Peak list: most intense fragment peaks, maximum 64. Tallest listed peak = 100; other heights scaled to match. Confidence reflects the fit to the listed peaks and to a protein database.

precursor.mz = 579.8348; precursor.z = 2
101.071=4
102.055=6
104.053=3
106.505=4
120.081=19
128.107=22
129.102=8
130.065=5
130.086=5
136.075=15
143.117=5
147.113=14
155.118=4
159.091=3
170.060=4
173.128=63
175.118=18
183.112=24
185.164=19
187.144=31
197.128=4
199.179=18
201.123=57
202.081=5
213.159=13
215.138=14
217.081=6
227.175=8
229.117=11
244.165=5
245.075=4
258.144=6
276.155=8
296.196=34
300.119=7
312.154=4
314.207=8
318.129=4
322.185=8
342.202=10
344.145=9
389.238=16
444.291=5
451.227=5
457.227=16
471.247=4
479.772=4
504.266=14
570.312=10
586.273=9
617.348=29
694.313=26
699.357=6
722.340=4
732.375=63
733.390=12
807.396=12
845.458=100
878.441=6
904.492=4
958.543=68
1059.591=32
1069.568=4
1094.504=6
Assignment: VTILDLDLEK
ID confidence: high, 99%
Modifications: none
Mass error: +0.6 ppm
Backbone bonds with an ion: 9 of 9
Protein match: Phospholipase D (MARPO_0191s0011, A0A2R6W160)
Location: 17-26
Neutral mass: 1157.655 Da
Order taken from the database: none
Fragment annotation: 102.055 [imm E], 129.102 [y1-H2O], 130.086 [y1-NH3], 147.113 [y1], 173.128 [a2], 183.112 [b2-H2O], 187.144 [int. TI-CO], 197.128 [int. TI-H2O], 199.179 [int. IL-CO], 201.123 [b2], 215.138 [int. TI], 227.175 [int. IL], 229.117 [int. LD], 258.144 [y2-H2O], 276.155 [y2], 296.196 [b3-H2O], 314.207 [b3], 342.202 [int. ILD], 344.145 [int. DLD], 389.238 [y3], 457.227 [int. LDLD], 471.247 [int. LDLE], 479.772 [y8^2], 504.266 [y4], 617.348 [y5], 732.375 [y6], 845.458 [y7], 958.543 [y8], 1059.591 [y9]
Probable second peptide in the scan: IVTSEIDTALNEEFR, charge 3, m/z 579.63; its peaks: 175.118 [y1], 213.159 [b2], 322.185 [y2], 451.227 [y3], 694.313 [y5], 807.396 [y6], 1094.504 [y9]

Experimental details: Sample origin: Marchantia polymorpha. Sample conditions: run type: fraction series; material: thallus with rhizoids; pooled conditions: Tak-1, Tak-2, Mpfer-1, Mpmri-1; extract: strong cation exchange fractionation; fraction: SCX fraction 6. The enzyme used for digestion was trypsin. The fragmentation method was HCD, and the measurements were made on Q Exactive Plus.